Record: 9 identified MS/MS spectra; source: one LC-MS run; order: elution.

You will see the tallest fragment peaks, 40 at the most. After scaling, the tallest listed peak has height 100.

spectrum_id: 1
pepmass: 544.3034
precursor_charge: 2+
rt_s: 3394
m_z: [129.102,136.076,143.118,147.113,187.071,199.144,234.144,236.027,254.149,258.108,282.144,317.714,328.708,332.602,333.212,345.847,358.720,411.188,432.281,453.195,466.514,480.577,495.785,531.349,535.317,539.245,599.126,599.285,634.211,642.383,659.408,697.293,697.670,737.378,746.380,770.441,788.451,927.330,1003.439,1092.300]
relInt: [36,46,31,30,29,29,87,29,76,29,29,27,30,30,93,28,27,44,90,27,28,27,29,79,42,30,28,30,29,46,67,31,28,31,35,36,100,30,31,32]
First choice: EGIEQVVVSK
Confidence in the match: very strong, 99%
Next best: nothing close
Formula: C47H82N12O17 | Monoisotopic mass: 1086.5921 Da | Precursor mass error: +0.1 ppm | Share of listed intensity explained: 54% | Bonds covered: 8 of 9 | Protein's organism: Chlamydomonas reinhardtii | Precursor neutral mass: 1086.592 Da
Annotated peaks: 788.451 -> y7; 333.212 -> y3; 432.281 -> y4; 234.144 -> y2; 531.349 -> y5; 659.408 -> y6; 642.383 -> y6-NH3; 411.188 -> b4-H2O; 129.102 -> y1-H2O; 770.441 -> y7-H2O; 737.378 -> b7-H2O; 147.113 -> y1; 539.245 -> b5-H2O; 258.108 -> internal EQ; 187.071 -> b2; 199.144 -> internal VV; 282.144 -> b3-H2O

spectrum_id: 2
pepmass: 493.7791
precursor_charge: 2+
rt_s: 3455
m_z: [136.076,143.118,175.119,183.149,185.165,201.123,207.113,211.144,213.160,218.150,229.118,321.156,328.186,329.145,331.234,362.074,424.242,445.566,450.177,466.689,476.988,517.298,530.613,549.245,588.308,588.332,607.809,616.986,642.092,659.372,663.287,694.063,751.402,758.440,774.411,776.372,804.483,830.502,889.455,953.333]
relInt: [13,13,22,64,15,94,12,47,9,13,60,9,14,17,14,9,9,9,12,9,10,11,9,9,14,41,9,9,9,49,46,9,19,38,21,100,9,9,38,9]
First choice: DLVAAGEIAK
Confidence in the match: very strong, 99%
Next best: nothing close
Formula: C43H75N11O15 | Monoisotopic mass: 985.5444 Da | Precursor mass error: -0.8 ppm | Share of listed intensity explained: 40% | Bonds covered: 6 of 9 | Protein's organism: Chlamydomonas reinhardtii | Precursor neutral mass: 985.544 Da
Annotated peaks: 201.123 -> a2; 229.118 -> b2; 659.372 -> y7; 588.332 -> y6; 758.440 -> y8; 751.402 -> b8-H2O; 329.145 -> internal AAGE; 331.234 -> y3; 328.186 -> b3; 218.150 -> y2; 517.298 -> y5

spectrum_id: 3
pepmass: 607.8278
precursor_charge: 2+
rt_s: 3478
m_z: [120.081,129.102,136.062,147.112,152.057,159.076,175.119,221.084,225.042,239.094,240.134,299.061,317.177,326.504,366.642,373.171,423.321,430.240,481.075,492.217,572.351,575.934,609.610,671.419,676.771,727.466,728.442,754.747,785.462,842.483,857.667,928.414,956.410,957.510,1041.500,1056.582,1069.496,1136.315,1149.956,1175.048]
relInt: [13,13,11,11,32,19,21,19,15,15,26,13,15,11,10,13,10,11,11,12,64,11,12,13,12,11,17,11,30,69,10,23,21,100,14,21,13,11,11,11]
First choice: GTVDGGGVGQLVR
Confidence in the match: very strong, 99%
Next best: nothing close
Formula: C50H87N17O18 | Monoisotopic mass: 1213.6415 Da | Precursor mass error: -0.4 ppm | Share of listed intensity explained: 50% | Bonds covered: 8 of 12 | Protein's organism: Chlamydomonas reinhardtii | Precursor neutral mass: 1213.641 Da
Annotated peaks: 957.510 -> y10; 842.483 -> y9; 572.351 -> y5; 785.462 -> y8; 240.134 -> b3-H2O; 175.119 -> y1; 1056.582 -> y11; 159.076 -> b2; 728.442 -> y7; 373.171 -> b4; 671.419 -> y6

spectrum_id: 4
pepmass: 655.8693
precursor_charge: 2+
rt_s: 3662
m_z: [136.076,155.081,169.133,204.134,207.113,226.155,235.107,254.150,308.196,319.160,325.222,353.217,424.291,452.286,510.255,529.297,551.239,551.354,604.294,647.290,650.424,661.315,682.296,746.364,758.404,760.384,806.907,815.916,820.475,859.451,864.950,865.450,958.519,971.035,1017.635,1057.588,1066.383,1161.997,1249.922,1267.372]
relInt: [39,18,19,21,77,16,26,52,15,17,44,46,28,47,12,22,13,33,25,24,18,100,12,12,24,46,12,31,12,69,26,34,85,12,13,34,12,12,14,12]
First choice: GPVVVVVGPTDSGK
Confidence in the match: very strong, 98%
Next best: nothing close
Formula: C58H99N15O19 | Monoisotopic mass: 1309.7242 Da | Precursor mass error: -0.1 ppm | Share of listed intensity explained: 60% | Bonds covered: 8 of 13 | Protein's organism: Chlamydomonas reinhardtii | Precursor neutral mass: 1309.724 Da
Annotated peaks: 661.315 -> y7; 958.519 -> y10; 859.451 -> y9; 254.150 -> b3; 452.286 -> b5; 760.384 -> y8; 353.217 -> b4; 325.222 -> a4; 1057.588 -> y11; 551.354 -> b6; 424.291 -> a5; 604.294 -> y6; 529.297 -> y11 2+; 204.134 -> y2; 650.424 -> b7; 155.081 -> b2; 226.155 -> a3

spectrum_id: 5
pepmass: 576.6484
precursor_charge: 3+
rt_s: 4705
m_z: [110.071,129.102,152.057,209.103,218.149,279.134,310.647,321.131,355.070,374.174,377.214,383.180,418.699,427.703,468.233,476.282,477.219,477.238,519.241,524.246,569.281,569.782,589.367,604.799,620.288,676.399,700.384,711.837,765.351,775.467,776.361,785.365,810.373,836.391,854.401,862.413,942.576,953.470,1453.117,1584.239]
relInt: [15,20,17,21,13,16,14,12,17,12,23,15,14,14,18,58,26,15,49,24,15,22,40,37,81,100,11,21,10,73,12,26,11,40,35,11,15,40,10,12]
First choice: SAHEVGTTAVVSLVTTR
Confidence in the match: strong, 90%
Next best: nothing close
Formula: C73H126N22O26 | Monoisotopic mass: 1726.9214 Da | Precursor mass error: +1.2 ppm | Share of listed intensity explained: 54% | Bonds covered: 7 of 16 | Protein's organism: Chlamydomonas reinhardtii | Precursor neutral mass: 1726.923 Da
Annotated peaks: 676.399 -> y6; 775.467 -> y7; 476.282 -> y4; 589.367 -> y5; 836.391 -> b9-H2O; 953.470 -> b10; 854.401 -> b9; 524.246 -> b5; 377.214 -> y3; 209.103 -> internal AH; 468.233 -> b10-H2O 2+; 477.238 -> b10 2+; 383.180 -> b8-H2O 2+; 110.071 -> immonium H; 427.703 -> b9 2+; 418.699 -> b9-H2O 2+; 765.351 -> b8-H2O

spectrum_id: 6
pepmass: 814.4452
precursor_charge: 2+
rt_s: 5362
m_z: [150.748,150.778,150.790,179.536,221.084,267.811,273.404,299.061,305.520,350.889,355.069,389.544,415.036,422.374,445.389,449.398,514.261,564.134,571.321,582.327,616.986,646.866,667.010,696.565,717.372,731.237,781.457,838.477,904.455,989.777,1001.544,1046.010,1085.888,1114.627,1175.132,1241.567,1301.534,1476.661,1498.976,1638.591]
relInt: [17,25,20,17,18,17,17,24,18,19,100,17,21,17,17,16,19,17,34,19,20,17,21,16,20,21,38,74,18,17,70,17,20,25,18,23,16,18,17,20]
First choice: LSNQALYGPIPEGLR
Confidence in the match: strong, 90%
Next best: nothing close
Formula: C73H118N20O22 | Monoisotopic mass: 1626.8730 Da | Precursor mass error: +1.8 ppm | Share of listed intensity explained: 27% | Bonds covered: 5 of 14 | Precursor neutral mass: 1626.876 Da
Annotated peaks: 838.477 -> y8; 1001.544 -> y9; 781.457 -> y7; 571.321 -> y5; 1114.627 -> y10; 514.261 -> b5

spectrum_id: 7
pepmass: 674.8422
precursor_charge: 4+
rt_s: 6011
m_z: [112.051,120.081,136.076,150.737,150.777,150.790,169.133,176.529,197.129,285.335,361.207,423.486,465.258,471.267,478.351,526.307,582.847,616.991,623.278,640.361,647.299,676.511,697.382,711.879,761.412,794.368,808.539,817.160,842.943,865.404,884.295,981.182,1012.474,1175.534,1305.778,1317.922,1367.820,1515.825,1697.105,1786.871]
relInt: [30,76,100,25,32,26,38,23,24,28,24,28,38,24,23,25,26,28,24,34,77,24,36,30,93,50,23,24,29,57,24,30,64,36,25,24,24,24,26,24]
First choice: VPPGHVHTLILDNQYFAFGNDVDK
Confidence in the match: strong, 90%
Next best: nothing close
Formula: C124H182N32O36 | Monoisotopic mass: 2695.3395 Da | Precursor mass error: +0.1 ppm | Share of listed intensity explained: 58% | Bonds covered: 11 of 23 | Protein's organism: Chlamydomonas reinhardtii | Precursor neutral mass: 2695.340 Da
Annotated peaks: 136.076 -> immonium Y; 761.412 -> b14 2+; 647.299 -> y6; 120.081 -> immonium F; 1012.474 -> y9; 865.404 -> y8; 794.368 -> y7; 465.258 -> b13 3+; 169.133 -> a2; 697.382 -> b13 2+; 1175.534 -> y10; 640.361 -> b12 2+; 842.943 -> b15 2+; 582.847 -> b11 2+; 526.307 -> b10 2+; 197.129 -> b2; 361.207 -> y3

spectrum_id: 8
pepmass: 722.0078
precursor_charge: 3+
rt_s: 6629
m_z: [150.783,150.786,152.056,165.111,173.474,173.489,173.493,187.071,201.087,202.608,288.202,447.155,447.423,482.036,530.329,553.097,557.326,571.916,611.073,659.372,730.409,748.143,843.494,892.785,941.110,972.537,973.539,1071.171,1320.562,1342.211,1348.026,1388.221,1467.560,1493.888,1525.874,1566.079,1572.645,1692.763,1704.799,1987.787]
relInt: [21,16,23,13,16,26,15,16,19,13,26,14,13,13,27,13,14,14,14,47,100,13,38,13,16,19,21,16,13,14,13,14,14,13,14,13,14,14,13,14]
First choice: DAMETTAQSGEAELAEELLR
Confidence in the match: strong, 90%
Next best: nothing close
Formula: C88H146N24O37S | Monoisotopic mass: 2163.0001 Da | Precursor mass error: +0.7 ppm | Share of listed intensity explained: 40% | Bonds covered: 8 of 19 | Protein's organism: Chlamydomonas reinhardtii | Precursor neutral mass: 2163.002 Da
Annotated peaks: 730.409 -> y6; 659.372 -> y5; 843.494 -> y7; 530.329 -> y4; 288.202 -> y2; 973.539 -> y8 isotope; 972.537 -> y8; 187.071 -> b2; 447.155 -> b4

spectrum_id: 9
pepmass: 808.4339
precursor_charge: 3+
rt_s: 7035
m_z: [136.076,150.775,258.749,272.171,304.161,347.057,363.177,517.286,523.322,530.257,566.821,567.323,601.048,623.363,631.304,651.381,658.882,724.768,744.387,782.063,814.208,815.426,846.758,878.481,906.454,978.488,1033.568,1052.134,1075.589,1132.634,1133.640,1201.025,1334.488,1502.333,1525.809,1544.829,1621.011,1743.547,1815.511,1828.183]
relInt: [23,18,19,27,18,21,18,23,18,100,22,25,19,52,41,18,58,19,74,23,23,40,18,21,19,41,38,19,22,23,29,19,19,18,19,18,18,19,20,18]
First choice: APAVLAAGPGVEVLAEYALTPEER
Confidence in the match: strong, 90%
Next best: nothing close
Formula: C109H175N27O35 | Monoisotopic mass: 2422.2744 Da | Precursor mass error: +2.3 ppm | Share of listed intensity explained: 44% | Bonds covered: 10 of 23 | Protein's organism: Chlamydomonas reinhardtii | Precursor neutral mass: 2422.280 Da
Annotated peaks: 530.257 -> y4; 744.387 -> y6; 978.488 -> y8; 631.304 -> y5; 815.426 -> y7; 1033.568 -> b12; 1133.640 -> b13 isotope; 1132.634 -> b13; 136.076 -> immonium Y; 906.454 -> y17-H2O 2+; 523.322 -> b6; 651.381 -> b8; 304.161 -> y2

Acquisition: Material from Chlamydomonas reinhardtii was analysed. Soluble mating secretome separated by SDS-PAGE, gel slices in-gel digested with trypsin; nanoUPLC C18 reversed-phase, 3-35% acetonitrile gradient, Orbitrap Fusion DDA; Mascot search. Sample details: material: soluble secretome of mating gametes; extract: SDS-PAGE gel slice, tryptic digest. Peptides were produced with trypsin as the protease. Spectra were acquired on Orbitrap Fusion.